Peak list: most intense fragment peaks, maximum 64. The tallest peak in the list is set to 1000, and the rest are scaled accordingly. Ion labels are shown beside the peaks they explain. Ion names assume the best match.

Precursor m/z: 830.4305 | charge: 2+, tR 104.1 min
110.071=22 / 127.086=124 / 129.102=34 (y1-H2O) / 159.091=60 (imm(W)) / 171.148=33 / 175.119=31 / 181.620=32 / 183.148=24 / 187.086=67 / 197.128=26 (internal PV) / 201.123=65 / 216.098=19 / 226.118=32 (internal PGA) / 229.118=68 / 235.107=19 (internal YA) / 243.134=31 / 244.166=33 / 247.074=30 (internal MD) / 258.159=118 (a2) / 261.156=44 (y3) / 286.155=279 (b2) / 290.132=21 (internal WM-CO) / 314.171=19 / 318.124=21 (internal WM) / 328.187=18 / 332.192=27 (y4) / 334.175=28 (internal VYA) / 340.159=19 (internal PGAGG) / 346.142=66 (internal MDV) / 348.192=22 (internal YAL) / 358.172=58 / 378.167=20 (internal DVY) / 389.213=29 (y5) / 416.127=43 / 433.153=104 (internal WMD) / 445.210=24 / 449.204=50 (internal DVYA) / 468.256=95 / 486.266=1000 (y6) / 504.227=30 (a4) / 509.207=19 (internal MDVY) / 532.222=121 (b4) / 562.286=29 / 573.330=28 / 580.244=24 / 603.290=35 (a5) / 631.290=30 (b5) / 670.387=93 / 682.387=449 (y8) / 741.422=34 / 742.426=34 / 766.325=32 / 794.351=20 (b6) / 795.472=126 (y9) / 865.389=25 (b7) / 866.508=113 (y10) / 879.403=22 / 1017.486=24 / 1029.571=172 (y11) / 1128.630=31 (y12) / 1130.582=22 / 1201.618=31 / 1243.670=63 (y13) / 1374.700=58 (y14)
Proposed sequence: VWMDVYALPVPGAGGK (very high)
Molecular formula: C78H118N18O20S
Calculated monoisotopic mass: 1658.8490 Da
Backbone bonds with an ion: 11 of 15
Residues the ladder does not order: V1-W2, P9-V10, G14-K16

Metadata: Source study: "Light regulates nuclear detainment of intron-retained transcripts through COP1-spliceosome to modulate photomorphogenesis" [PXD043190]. Taxon: Arabidopsis thaliana. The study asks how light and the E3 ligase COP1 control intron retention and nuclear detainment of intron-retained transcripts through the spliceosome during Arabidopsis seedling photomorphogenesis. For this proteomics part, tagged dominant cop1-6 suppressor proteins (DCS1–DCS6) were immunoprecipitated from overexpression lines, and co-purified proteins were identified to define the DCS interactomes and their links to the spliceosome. Conditions of this sample: genotype: DCS3 overexpression (HA tag); treatment: immunoprecipitation bait DCS3 (HA tag). Enzyme used for proteolysis: trypsin. These are HCD spectra acquired on Orbitrap Fusion.